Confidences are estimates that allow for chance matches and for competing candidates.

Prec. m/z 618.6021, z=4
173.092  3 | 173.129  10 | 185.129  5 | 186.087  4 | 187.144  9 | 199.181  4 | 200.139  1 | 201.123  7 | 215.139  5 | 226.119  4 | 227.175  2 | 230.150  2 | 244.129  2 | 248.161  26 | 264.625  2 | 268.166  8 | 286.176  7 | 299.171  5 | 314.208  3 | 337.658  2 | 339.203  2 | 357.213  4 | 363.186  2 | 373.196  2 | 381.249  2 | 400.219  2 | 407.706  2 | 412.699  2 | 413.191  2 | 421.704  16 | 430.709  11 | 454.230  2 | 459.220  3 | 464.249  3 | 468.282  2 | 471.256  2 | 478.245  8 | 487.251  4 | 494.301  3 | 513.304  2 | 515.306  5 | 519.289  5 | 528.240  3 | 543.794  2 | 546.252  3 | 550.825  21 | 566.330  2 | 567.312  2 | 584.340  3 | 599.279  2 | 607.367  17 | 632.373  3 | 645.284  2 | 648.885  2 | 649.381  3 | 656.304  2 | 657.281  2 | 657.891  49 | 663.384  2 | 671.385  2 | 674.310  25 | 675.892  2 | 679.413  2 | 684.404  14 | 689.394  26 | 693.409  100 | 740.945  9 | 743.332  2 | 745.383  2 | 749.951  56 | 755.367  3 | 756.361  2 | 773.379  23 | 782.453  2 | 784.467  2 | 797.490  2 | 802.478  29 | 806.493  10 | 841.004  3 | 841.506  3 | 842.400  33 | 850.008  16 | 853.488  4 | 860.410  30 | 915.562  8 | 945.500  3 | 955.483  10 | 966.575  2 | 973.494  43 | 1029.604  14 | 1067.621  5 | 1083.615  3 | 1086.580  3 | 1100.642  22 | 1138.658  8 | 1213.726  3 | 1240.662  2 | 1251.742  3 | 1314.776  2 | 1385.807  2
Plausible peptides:
1. KSDQSAGVSLIATIANILGLRDTK: almost certain, 98%
Modifications: none; Precursor error: +1.5 ppm; Intensity explained: 92%; Cleavages seen: 18 of 23; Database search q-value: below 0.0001
Peak annotations: 248.16: y2 +TK; 363.19: y3 +D; 519.29: y4 +R; 632.37: y5 +L; 689.39: y6 +G; 802.48: y7 +L; 268.17: y7+++; 915.56: y8 +I; 1029.60: y9 +N; 515.31: y9++; 1100.64: y10 +A; 550.83: y10++; 1213.73: y11 +I; 607.37: y11++; 1314.78: y12 +T; 657.89: y12++; 1385.81: y13 +A; 693.41: y13++; 749.95: y14++ +I; 806.49: y15++ +L; 850.01: y16++ +S; 459.22: b4; 546.25: b5 +S; 674.31: b7 +AG; 337.66: b7++; 773.38: b8 +V; 860.41: b9 +S; 430.71: b9++; 973.49: b10 +L; 487.25: b10++; 1086.58: b11 +I; 543.79: b11++; 230.15: y2-H2O; 173.09: y3-H2O++; 671.39: y6-H2O; 784.47: y7-H2O; 1083.62: y10-NH3; 648.89: y12-H2O++; 649.38: y12-NH3++; 684.40: y13-H2O++; 740.95: y14-H2O++; 797.49: y15-H2O++; 841.00: y16-H2O++; 528.24: b5-H2O; 264.63: b5-H2O++; 599.28: b6-H2O; 656.30: b7-H2O; 657.28: b7-NH3; 755.37: b8-H2O; 842.40: b9-H2O; 421.70: b9-H2O++; 955.48: b10-H2O; 478.25: b10-H2O++; 1240.66: b13-H2O; 745.38: a8; 945.50: a10; 173.13: int. SL-CO; 185.13: int. IA; 186.09: int. AN; 187.14: int. TI-CO; 199.18: int. LI-CO; 201.12: int. SL; 215.14: int. TI; 226.12: int. GVS-H2O; 227.18: int. LI; 244.13: int. GVS; 286.18: int. IAT; 299.17: int. IAN; 314.21: int. SLI; 357.21: int. GVSL; 400.22: int. TIAN; 841.51: y16-H2O++ M+1

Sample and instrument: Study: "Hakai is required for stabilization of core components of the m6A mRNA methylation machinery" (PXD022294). Sample species: Drosophila melanogaster. The sample: strain: S2R+; material: cells; genotype: control knockdown (lacZ dsRNA). Digestion enzyme: trypsin. Tandem mass spectra were obtained on Q Exactive Plus by means of HCD fragmentation.